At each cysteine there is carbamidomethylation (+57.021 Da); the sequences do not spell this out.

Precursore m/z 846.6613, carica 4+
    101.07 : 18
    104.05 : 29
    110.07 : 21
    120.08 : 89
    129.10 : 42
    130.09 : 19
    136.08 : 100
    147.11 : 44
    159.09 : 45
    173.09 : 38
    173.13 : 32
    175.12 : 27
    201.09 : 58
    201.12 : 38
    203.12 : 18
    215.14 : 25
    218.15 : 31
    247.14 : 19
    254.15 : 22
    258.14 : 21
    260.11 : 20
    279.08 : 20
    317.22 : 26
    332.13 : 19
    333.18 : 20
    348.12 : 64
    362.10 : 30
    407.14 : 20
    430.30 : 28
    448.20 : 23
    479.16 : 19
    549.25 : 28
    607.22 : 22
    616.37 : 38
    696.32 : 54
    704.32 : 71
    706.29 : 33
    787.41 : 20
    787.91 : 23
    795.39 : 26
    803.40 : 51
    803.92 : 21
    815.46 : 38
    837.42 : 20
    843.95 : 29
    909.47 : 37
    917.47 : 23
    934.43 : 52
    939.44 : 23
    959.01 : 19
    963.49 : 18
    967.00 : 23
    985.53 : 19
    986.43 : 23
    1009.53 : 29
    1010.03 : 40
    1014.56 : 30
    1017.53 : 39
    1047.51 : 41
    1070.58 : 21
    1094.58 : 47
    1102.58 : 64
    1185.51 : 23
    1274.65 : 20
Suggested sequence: AEM[Oxidation]MQVM[Oxidation]DDIGLTVMLGHHEVAQAQGEIGIK (35%); alternatively AEMM[Oxidation]QVM[Oxidation]DDIGLTVMLGHHEVAQAQGEIGIK (25%); alternatively AEM[Oxidation]MQVMDDIGLTVM[Oxidation]LGHHEVAQAQGEIGIK (20%); alternatively AEMM[Oxidation]QVMDDIGLTVM[Oxidation]LGHHEVAQAQGEIGIK (15%)
These differ only in where the modification sits.
Observed mass: 3382.616 Da
Peak annotations (first sequence):
mz,ion
101.07,Imm-Q
104.05,Imm-M
110.07,Imm-H
129.10,y1-H2O
130.09,y1-NH3
147.11,y1
173.09,a2
201.09,b2
317.22,y3
348.12,b3
407.14,internal M[Oxidation]MQ
430.30,y4
479.16,b4
607.22,b5
616.37,y6
706.29,b6
787.41,y15^2
787.91,y15^2 13C
815.46,y8
843.95,y16^2
909.47,y17^2
959.01,y18^2
1009.53,y19^2
1010.03,y19^2 13C
1014.56,y10
1094.58,y21^2

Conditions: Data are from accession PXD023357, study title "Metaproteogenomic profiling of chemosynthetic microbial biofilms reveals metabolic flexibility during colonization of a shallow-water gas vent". Conditions of this sample: organism: microbial mat metagenome (Epsilon- and Gammaproteobacteria); material: filamentous microbial biofilm; setting: shallow-water marine gas vent, about 3 m depth; extract: total protein, Laemmli buffer and urea, in-gel trypsin digest; method: label-free nanoLC-MS/MS, C18, Q Exactive HF, data-dependent acquisition. Proteolysis: trypsin.